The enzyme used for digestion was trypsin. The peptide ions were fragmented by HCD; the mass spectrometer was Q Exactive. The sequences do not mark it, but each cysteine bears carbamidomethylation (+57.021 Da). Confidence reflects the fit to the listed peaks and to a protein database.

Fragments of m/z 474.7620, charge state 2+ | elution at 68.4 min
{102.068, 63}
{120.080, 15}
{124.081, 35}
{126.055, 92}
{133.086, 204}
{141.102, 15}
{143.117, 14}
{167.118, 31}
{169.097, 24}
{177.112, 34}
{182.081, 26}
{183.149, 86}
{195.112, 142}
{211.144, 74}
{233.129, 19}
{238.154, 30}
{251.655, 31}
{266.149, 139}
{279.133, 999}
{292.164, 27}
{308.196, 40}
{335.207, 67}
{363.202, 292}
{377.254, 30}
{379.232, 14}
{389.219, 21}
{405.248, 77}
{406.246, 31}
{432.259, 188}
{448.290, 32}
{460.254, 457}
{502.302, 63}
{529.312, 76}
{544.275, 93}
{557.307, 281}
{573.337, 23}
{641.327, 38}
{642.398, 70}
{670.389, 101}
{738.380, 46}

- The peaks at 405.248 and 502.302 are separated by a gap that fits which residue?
  The spacing comes out at 97.054. That corresponds to proline (P), residue mass 97.053.

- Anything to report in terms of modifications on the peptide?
  No modifications to list.

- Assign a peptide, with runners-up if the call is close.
  * IPPPPPAPY (0.99)

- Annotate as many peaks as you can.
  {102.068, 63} [unassigned]
{120.080, 15} [unassigned]
{124.081, 35} [unassigned]
{126.055, 92} [unassigned]
{133.086, 204} [unassigned]
{141.102, 15} [unassigned]
{143.117, 14} [unassigned]
{167.118, 31} [unassigned]
{169.097, 24} [unassigned]
{177.112, 34} [unassigned]
{182.081, 26} [y1]
{183.149, 86} [a2]
{195.112, 142} [unassigned]
{211.144, 74} [b2]
{233.129, 19} [unassigned]
{238.154, 30} [unassigned]
{251.655, 31} [unassigned]
{266.149, 139} [int PPA]
{279.133, 999} [y2]
{292.164, 27} [int PPP]
{308.196, 40} [b3]
{335.207, 67} [unassigned]
{363.202, 292} [int PPPA]
{377.254, 30} [a4]
{379.232, 14} [unassigned]
{389.219, 21} [int PPPP]
{405.248, 77} [b4]
{406.246, 31} [unassigned]
{432.259, 188} [unassigned]
{448.290, 32} [unassigned]
{460.254, 457} [int PPPPA]
{502.302, 63} [b5]
{529.312, 76} [unassigned]
{544.275, 93} [y5]
{557.307, 281} [int PPPPPA]
{573.337, 23} [unassigned]
{641.327, 38} [y6]
{642.398, 70} [a7]
{670.389, 101} [b7]
{738.380, 46} [y7]